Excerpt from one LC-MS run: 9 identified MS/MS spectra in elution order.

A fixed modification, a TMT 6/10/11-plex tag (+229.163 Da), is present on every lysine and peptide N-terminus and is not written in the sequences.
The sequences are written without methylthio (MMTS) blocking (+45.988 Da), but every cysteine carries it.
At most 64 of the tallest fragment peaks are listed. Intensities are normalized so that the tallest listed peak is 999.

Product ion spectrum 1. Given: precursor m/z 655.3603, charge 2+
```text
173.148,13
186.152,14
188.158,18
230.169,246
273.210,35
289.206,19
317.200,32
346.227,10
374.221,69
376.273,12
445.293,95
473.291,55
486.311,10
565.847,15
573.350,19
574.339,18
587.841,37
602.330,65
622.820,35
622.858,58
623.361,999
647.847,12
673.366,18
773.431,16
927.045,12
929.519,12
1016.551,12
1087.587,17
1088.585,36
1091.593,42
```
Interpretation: SGVEAM[Oxidation]NK
How sure: 0.99
Other contenders: none
Peak labels:
```text
173.148,13 [unknown]
186.152,14 [unknown]
188.158,18 [unknown]
230.169,246 [intact tag]
273.210,35 [unknown]
289.206,19 [a1]
317.200,32 [b1]
346.227,10 [a2]
374.221,69 [b2]
376.273,12 [y1]
445.293,95 [a3]
473.291,55 [b3]
486.311,10 [unknown]
565.847,15 [unknown]
573.350,19 [y3-CH4SO]
574.339,18 [a4]
587.841,37 [unknown]
602.330,65 [b4]
622.820,35 [unknown]
622.858,58 [unknown]
623.361,999 [precursor-CH4SO++]
647.847,12 [unknown]
673.366,18 [b5]
773.431,16 [y5-CH4SO]
927.045,12 [unknown]
929.519,12 [y7-CH4SO]
1016.551,12 [unknown]
1087.587,17 [unknown]
1088.585,36 [unknown]
1091.593,42 [unknown]
```

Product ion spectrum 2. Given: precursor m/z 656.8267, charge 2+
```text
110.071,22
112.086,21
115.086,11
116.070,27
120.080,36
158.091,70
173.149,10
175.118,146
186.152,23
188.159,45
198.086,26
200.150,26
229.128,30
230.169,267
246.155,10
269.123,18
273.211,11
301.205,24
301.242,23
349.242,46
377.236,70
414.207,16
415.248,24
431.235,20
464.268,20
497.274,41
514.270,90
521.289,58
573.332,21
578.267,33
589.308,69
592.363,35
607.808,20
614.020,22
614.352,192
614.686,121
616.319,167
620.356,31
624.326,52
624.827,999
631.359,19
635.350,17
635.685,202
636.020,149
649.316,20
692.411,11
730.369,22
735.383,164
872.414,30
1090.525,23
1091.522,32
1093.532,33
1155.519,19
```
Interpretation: FSGVDM[Oxidation]NAAR
How sure: 0.99
Other contenders: none
Peak labels:
```text
110.071,22 [unknown]
112.086,21 [R-NH3 immonium]
115.086,11 [unknown]
116.070,27 [unknown]
120.080,36 [F immonium]
158.091,70 [y1-NH3]
173.149,10 [unknown]
175.118,146 [y1]
186.152,23 [unknown]
188.159,45 [unknown]
198.086,26 [unknown]
200.150,26 [unknown]
229.128,30 [y2-NH3]
230.169,267 [intact tag]
246.155,10 [y2]
269.123,18 [unknown]
273.211,11 [unknown]
301.205,24 [unknown]
301.242,23 [unknown]
349.242,46 [a1]
377.236,70 [b1]
414.207,16 [y4-NH3]
415.248,24 [unknown]
431.235,20 [y4]
464.268,20 [b2]
497.274,41 [unknown]
514.270,90 [y5-CH4SO]
521.289,58 [b3]
573.332,21 [unknown]
578.267,33 [y5]
589.308,69 [unknown]
592.363,35 [a4]
607.808,20 [unknown]
614.020,22 [unknown]
614.352,192 [unknown]
614.686,121 [unknown]
616.319,167 [unknown]
620.356,31 [b4]
624.326,52 [unknown]
624.827,999 [precursor-CH4SO++]
631.359,19 [unknown]
635.350,17 [unknown]
635.685,202 [unknown]
636.020,149 [unknown]
649.316,20 [unknown]
692.411,11 [unknown]
730.369,22 [unknown]
735.383,164 [b5]
872.414,30 [y9-CH4SO]
1090.525,23 [unknown]
1091.522,32 [unknown]
1093.532,33 [unknown]
1155.519,19 [unknown]
```

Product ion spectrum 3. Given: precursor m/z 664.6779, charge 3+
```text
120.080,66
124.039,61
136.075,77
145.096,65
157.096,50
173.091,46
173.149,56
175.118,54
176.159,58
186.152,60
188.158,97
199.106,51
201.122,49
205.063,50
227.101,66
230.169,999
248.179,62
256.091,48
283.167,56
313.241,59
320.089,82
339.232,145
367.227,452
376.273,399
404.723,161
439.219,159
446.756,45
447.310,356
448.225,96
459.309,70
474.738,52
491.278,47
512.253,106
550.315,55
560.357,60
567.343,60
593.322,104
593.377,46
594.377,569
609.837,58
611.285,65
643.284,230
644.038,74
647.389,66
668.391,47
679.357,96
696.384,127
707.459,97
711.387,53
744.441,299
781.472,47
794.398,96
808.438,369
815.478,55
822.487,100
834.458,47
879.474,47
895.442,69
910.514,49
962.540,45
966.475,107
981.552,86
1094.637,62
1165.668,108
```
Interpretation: HPESNTAGM[Oxidation]DIFAK
How sure: 0.99
Other contenders: none
Peak labels:
```text
120.080,66 [F immonium]
124.039,61 [unknown]
136.075,77 [unknown]
145.096,65 [internal TA-CO]
157.096,50 [unknown]
173.091,46 [internal TA]
173.149,56 [unknown]
175.118,54 [unknown]
176.159,58 [unknown]
186.152,60 [unknown]
188.158,97 [unknown]
199.106,51 [internal PE-CO]
201.122,49 [unknown]
205.063,50 [internal GM[Oxidation]]
227.101,66 [internal PE]
230.169,999 [intact tag]
248.179,62 [unknown]
256.091,48 [unknown]
283.167,56 [unknown]
313.241,59 [unknown]
320.089,82 [internal GM[Oxidation]D]
339.232,145 [a1]
367.227,452 [b1]
376.273,399 [y1]
404.723,161 [unknown]
439.219,159 [b6-H2O++]
446.756,45 [unknown]
447.310,356 [y2]
448.225,96 [b6++]
459.309,70 [unknown]
474.738,52 [b7-H2O++]
491.278,47 [unknown]
512.253,106 [b8++]
550.315,55 [unknown]
560.357,60 [unknown]
567.343,60 [unknown]
593.322,104 [b3]
593.377,46 [unknown]
594.377,569 [y3]
609.837,58 [unknown]
611.285,65 [unknown]
643.284,230 [b10++]
644.038,74 [unknown]
647.389,66 [unknown]
668.391,47 [unknown]
679.357,96 [unknown]
696.384,127 [unknown]
707.459,97 [y4]
711.387,53 [unknown]
744.441,299 [unknown]
781.472,47 [unknown]
794.398,96 [b5]
808.438,369 [unknown]
815.478,55 [unknown]
822.487,100 [y5]
834.458,47 [unknown]
879.474,47 [unknown]
895.442,69 [b6]
910.514,49 [unknown]
962.540,45 [y7-CH4SO]
966.475,107 [b7]
981.552,86 [unknown]
1094.637,62 [unknown]
1165.668,108 [unknown]
```

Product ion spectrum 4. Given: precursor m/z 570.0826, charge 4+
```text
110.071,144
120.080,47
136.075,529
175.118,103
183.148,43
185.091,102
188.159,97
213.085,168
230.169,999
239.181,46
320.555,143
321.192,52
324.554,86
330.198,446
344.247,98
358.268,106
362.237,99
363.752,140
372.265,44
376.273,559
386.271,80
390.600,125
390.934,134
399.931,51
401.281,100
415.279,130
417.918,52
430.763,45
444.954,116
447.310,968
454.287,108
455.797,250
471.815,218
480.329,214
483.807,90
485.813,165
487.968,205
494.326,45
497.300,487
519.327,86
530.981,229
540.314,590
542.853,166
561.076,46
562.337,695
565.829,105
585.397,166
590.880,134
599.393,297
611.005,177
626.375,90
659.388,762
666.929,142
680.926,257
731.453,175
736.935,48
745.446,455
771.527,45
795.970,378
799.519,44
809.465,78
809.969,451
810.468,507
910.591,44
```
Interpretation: RKPFPLYEEPDAK
How sure: 0.99
Other contenders: none
Peak labels:
```text
110.071,144 [unknown]
120.080,47 [F immonium]
136.075,529 [Y immonium]
175.118,103 [unknown]
183.148,43 [unknown]
185.091,102 [internal PD-CO]
188.159,97 [unknown]
213.085,168 [internal PD]
230.169,999 [intact tag]
239.181,46 [unknown]
320.555,143 [unknown]
321.192,52 [y4-H2O++]
324.554,86 [unknown]
330.198,446 [y4++]
344.247,98 [unknown]
358.268,106 [unknown]
362.237,99 [b5+++]
363.752,140 [b2-NH3++]
372.265,44 [b2++]
376.273,559 [y1]
386.271,80 [b1]
390.600,125 [unknown]
390.934,134 [unknown]
399.931,51 [b6+++]
401.281,100 [unknown]
415.279,130 [unknown]
417.918,52 [unknown]
430.763,45 [unknown]
444.954,116 [unknown]
447.310,968 [y2]
454.287,108 [b7+++]
455.797,250 [unknown]
471.815,218 [unknown]
480.329,214 [unknown]
483.807,90 [unknown]
485.813,165 [b4-NH3++]
487.968,205 [unknown]
494.326,45 [b4++]
497.300,487 [b8+++]
519.327,86 [unknown]
530.981,229 [unknown]
540.314,590 [b9+++]
542.853,166 [b5++]
561.076,46 [unknown]
562.337,695 [y3]
565.829,105 [precursor-NH3++++]
585.397,166 [unknown]
590.880,134 [b6-NH3++]
599.393,297 [b6++]
611.005,177 [b11+++]
626.375,90 [unknown]
659.388,762 [y4]
666.929,142 [unknown]
680.926,257 [b7++]
731.453,175 [unknown]
736.935,48 [b8-NH3++]
745.446,455 [b8++]
771.527,45 [unknown]
795.970,378 [unknown]
799.519,44 [unknown]
809.465,78 [unknown]
809.969,451 [b9++]
810.468,507 [b9++ 13C]
910.591,44 [unknown]
```

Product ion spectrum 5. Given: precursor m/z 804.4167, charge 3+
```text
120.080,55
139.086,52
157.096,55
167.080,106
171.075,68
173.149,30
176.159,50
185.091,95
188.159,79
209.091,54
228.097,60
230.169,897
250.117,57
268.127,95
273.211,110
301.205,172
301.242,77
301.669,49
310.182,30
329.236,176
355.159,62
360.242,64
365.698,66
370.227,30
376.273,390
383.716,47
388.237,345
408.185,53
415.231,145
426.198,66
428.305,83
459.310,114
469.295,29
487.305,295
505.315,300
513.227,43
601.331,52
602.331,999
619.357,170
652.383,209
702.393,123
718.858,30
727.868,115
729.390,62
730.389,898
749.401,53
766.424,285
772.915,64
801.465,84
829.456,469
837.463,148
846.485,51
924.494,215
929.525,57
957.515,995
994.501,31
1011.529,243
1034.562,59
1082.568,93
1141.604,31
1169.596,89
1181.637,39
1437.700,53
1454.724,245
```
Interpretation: ASVDQVQPSTSASSANFEK
How sure: 0.99
Other contenders: none
Peak labels:
```text
120.080,55 [F immonium]
139.086,52 [unknown]
157.096,55 [internal PS-CO]
167.080,106 [internal PS-H2O]
171.075,68 [unknown]
173.149,30 [unknown]
176.159,50 [unknown]
185.091,95 [internal PS]
188.159,79 [unknown]
209.091,54 [unknown]
228.097,60 [unknown]
230.169,897 [intact tag]
250.117,57 [unknown]
268.127,95 [unknown]
273.211,110 [a1]
301.205,172 [b1]
301.242,77 [unknown]
301.669,49 [unknown]
310.182,30 [unknown]
329.236,176 [unknown]
355.159,62 [unknown]
360.242,64 [a2]
365.698,66 [unknown]
370.227,30 [b2-H2O]
376.273,390 [y1]
383.716,47 [y4++]
388.237,345 [b2]
408.185,53 [unknown]
415.231,145 [unknown]
426.198,66 [unknown]
428.305,83 [unknown]
459.310,114 [a3]
469.295,29 [b3-H2O]
487.305,295 [b3]
505.315,300 [y2]
513.227,43 [unknown]
601.331,52 [unknown]
602.331,999 [b4]
619.357,170 [unknown]
652.383,209 [y3]
702.393,123 [a5]
718.858,30 [y12-H2O++]
727.868,115 [y12++]
729.390,62 [unknown]
730.389,898 [b5]
749.401,53 [y4-NH3]
766.424,285 [y4]
772.915,64 [unknown]
801.465,84 [a6]
829.456,469 [b6]
837.463,148 [y5]
846.485,51 [unknown]
924.494,215 [y6]
929.525,57 [a7]
957.515,995 [b7]
994.501,31 [y7-NH3]
1011.529,243 [y7]
1034.562,59 [unknown]
1082.568,93 [y8]
1141.604,31 [b9]
1169.596,89 [y9]
1181.637,39 [unknown]
1437.700,53 [y12-NH3]
1454.724,245 [y12]
```

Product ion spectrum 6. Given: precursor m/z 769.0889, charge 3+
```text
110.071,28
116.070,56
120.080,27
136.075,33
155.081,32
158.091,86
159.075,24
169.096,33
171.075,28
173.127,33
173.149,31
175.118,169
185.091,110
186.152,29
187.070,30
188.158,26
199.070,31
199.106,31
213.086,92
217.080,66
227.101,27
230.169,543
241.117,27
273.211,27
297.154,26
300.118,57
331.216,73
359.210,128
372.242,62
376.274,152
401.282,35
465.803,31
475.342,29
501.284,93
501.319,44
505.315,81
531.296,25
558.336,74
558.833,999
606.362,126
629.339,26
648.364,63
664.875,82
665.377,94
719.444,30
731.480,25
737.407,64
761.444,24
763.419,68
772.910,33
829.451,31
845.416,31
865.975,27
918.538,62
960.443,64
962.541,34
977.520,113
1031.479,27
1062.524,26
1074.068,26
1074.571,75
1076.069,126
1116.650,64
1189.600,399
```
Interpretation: EKLTADPDSEIATTSLR
How sure: 0.99
Other contenders: none
Peak labels:
```text
110.071,28 [unknown]
116.070,56 [unknown]
120.080,27 [unknown]
136.075,33 [unknown]
155.081,32 [unknown]
158.091,86 [y1-NH3]
159.075,24 [internal AD-CO]
169.096,33 [unknown]
171.075,28 [unknown]
173.127,33 [unknown]
173.149,31 [unknown]
175.118,169 [y1]
185.091,110 [internal DP-CO]
186.152,29 [unknown]
187.070,30 [internal AD]
188.158,26 [unknown]
199.070,31 [internal SE-H2O]
199.106,31 [unknown]
213.086,92 [internal DP]
217.080,66 [internal SE]
227.101,27 [unknown]
230.169,543 [intact tag]
241.117,27 [unknown]
273.211,27 [unknown]
297.154,26 [unknown]
300.118,57 [internal PDS]
331.216,73 [a1]
359.210,128 [b1]
372.242,62 [unknown]
376.274,152 [unknown]
401.282,35 [unknown]
465.803,31 [b4++]
475.342,29 [unknown]
501.284,93 [unknown]
501.319,44 [b5++]
505.315,81 [unknown]
531.296,25 [unknown]
558.336,74 [unknown]
558.833,999 [b6++]
606.362,126 [unknown]
629.339,26 [unknown]
648.364,63 [y6]
664.875,82 [b8++]
665.377,94 [b8++ 13C]
719.444,30 [unknown]
731.480,25 [unknown]
737.407,64 [unknown]
761.444,24 [y7]
763.419,68 [precursor-NH3+++]
772.910,33 [b10++]
829.451,31 [b11++]
845.416,31 [unknown]
865.975,27 [unknown]
918.538,62 [unknown]
960.443,64 [unknown]
962.541,34 [unknown]
977.520,113 [y9]
1031.479,27 [unknown]
1062.524,26 [unknown]
1074.068,26 [unknown]
1074.571,75 [unknown]
1076.069,126 [unknown]
1116.650,64 [b6]
1189.600,399 [y11]
```

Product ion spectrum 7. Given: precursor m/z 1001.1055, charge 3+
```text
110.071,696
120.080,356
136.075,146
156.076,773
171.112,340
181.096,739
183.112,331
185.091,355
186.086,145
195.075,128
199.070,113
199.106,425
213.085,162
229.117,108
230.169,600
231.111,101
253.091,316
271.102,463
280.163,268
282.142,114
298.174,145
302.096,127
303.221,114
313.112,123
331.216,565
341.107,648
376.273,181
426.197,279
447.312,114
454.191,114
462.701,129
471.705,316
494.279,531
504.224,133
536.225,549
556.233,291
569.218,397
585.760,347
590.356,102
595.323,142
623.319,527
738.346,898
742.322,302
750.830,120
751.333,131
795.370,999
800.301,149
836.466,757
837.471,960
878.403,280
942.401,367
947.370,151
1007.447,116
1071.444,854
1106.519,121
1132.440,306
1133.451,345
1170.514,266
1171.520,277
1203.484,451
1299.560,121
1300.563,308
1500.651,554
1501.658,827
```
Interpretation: TYEDGM[Oxidation]EVETTPTVAGQFEDADVDH
How sure: 0.99
Other contenders: none
Peak labels:
```text
110.071,696 [H immonium]
120.080,356 [F immonium]
136.075,146 [Y immonium]
156.076,773 [y1]
171.112,340 [internal VA]
181.096,739 [internal TP-H2O]
183.112,331 [unknown]
185.091,355 [unknown]
186.086,145 [internal GQ]
195.075,128 [unknown]
199.070,113 [unknown]
199.106,425 [internal TP]
213.085,162 [unknown]
229.117,108 [internal EV]
230.169,600 [intact tag]
231.111,101 [unknown]
253.091,316 [y2-H2O]
271.102,463 [y2]
280.163,268 [internal PTV-H2O]
282.142,114 [unknown]
298.174,145 [internal PTV]
302.096,127 [internal EDG]
303.221,114 [a1]
313.112,123 [unknown]
331.216,565 [b1]
341.107,648 [unknown]
376.273,181 [unknown]
426.197,279 [unknown]
447.312,114 [unknown]
454.191,114 [unknown]
462.701,129 [unknown]
471.705,316 [unknown]
494.279,531 [b2]
504.224,133 [unknown]
536.225,549 [unknown]
556.233,291 [y5]
569.218,397 [unknown]
585.760,347 [unknown]
590.356,102 [unknown]
595.323,142 [a3]
623.319,527 [b3]
738.346,898 [b4]
742.322,302 [y14-NH3++]
750.830,120 [y14++]
751.333,131 [y14++ 13C]
795.370,999 [b5]
800.301,149 [y7]
836.466,757 [unknown]
837.471,960 [unknown]
878.403,280 [b6-CH4SO]
942.401,367 [b6]
947.370,151 [y8]
1007.447,116 [b7-CH4SO]
1071.444,854 [b7]
1106.519,121 [b8-CH4SO]
1132.440,306 [y10]
1133.451,345 [y10 13C]
1170.514,266 [b8]
1171.520,277 [b8 13C]
1203.484,451 [y11]
1299.560,121 [b9]
1300.563,308 [unknown]
1500.651,554 [y14]
1501.658,827 [b11]
```

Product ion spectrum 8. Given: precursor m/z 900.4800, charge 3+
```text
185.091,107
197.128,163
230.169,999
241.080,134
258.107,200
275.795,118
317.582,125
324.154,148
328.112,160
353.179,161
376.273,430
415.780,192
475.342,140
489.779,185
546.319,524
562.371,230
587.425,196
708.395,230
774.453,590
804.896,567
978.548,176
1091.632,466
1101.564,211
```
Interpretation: KLECLPPEPSPDDPDSVK
How sure: 0.90
Other contenders: none
Peak labels:
```text
185.091,107 [internal PS]
197.128,163 [unknown]
230.169,999 [intact tag]
241.080,134 [unknown]
258.107,200 [unknown]
275.795,118 [unknown]
317.582,125 [unknown]
324.154,148 [internal PPE]
328.112,160 [internal PDD]
353.179,161 [unknown]
376.273,430 [y1]
415.780,192 [unknown]
475.342,140 [y2]
489.779,185 [b4++]
546.319,524 [b5++]
562.371,230 [y3]
587.425,196 [b1]
708.395,230 [unknown]
774.453,590 [y5]
804.896,567 [y13++]
978.548,176 [b4]
1091.632,466 [b5]
1101.564,211 [y8]
```

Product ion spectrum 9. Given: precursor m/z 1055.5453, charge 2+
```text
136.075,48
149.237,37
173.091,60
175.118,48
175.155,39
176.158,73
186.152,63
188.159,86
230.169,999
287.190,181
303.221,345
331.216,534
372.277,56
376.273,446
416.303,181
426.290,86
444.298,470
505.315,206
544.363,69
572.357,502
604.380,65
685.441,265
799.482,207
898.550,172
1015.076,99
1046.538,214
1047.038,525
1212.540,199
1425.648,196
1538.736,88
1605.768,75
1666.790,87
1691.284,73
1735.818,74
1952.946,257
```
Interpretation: TIQLNVCNSEEVEK
How sure: 0.99
Other contenders: none
Peak labels:
```text
136.075,48 [unknown]
149.237,37 [unknown]
173.091,60 [unknown]
175.118,48 [unknown]
175.155,39 [unknown]
176.158,73 [unknown]
186.152,63 [unknown]
188.159,86 [unknown]
230.169,999 [intact tag]
287.190,181 [unknown]
303.221,345 [a1]
331.216,534 [b1]
372.277,56 [unknown]
376.273,446 [y1]
416.303,181 [a2]
426.290,86 [b2-H2O]
444.298,470 [b2]
505.315,206 [y2]
544.363,69 [a3]
572.357,502 [b3]
604.380,65 [y3]
685.441,265 [b4]
799.482,207 [b5]
898.550,172 [b6]
1015.076,99 [unknown]
1046.538,214 [precursor-H2O++]
1047.038,525 [precursor-NH3++]
1212.540,199 [y8]
1425.648,196 [y10]
1538.736,88 [y11]
1605.768,75 [b12]
1666.790,87 [y12]
1691.284,73 [unknown]
1735.818,74 [unknown]
1952.946,257 [unknown]
```

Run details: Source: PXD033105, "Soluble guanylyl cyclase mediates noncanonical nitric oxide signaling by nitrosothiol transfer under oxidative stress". The study's record names Mus musculus and Rattus norvegicus. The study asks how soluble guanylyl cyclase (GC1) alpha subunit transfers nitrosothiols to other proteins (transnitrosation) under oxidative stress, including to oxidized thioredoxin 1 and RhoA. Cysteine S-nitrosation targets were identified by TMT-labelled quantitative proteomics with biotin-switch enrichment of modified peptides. Digest: trypsin. Mass spectrometer: Q Exactive HF.